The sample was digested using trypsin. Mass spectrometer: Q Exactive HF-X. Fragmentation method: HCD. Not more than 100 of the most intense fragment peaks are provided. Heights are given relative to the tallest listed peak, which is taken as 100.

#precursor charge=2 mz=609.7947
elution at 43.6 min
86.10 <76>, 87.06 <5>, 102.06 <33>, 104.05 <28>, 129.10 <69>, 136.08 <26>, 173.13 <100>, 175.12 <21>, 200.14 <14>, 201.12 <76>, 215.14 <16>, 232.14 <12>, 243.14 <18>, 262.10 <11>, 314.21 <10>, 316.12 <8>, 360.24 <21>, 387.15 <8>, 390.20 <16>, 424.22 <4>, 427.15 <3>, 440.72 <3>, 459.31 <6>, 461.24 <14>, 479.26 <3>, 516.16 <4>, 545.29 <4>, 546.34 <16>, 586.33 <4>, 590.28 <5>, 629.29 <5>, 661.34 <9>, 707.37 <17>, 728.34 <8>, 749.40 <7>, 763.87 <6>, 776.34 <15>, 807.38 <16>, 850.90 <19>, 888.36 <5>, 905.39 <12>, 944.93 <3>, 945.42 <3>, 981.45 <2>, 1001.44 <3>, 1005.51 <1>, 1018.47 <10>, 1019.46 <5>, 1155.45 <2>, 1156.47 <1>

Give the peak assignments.
- y2, 262.10
- y3, 390.20
- y4, 461.24
- y5, 590.28
- y7, 776.34
- y8, 905.39
- y9, 1018.47
- b2, 201.12
- y8-NH3, 888.36
- y9-NH3, 1001.44
- a2, 173.13
- int AK, 200.14
- int LE-CO, 215.14
- int LE, 243.14
- int DAEA, 387.15
- imm L/I, 86.10
- imm N, 87.06
- imm E, 102.06

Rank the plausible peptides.
SLLEDAEAKNE
Est. probability: 99%